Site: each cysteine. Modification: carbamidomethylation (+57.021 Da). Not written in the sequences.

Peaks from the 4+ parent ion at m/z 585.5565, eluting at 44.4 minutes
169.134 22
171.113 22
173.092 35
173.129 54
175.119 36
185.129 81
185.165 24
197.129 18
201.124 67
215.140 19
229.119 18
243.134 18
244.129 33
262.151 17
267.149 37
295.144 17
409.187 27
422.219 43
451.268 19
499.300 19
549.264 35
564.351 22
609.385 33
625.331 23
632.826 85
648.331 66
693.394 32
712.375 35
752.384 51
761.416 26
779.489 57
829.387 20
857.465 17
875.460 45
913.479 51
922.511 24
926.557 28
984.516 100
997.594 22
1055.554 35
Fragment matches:
752.384: y6
632.826: y12++
422.219: y12+++
201.124: b2 +SL
173.129: a2
Potential peptides:
#1 SLIALEVDYAPGASSLPHYHAK | 60%
Precursor neutral mass: 2338.197 Da

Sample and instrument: The sample was sourced from Cupriavidus necator H16. Digestion was done with trypsin. The instrument in this experiment was Q Exactive HF; ions were fragmented by HCD.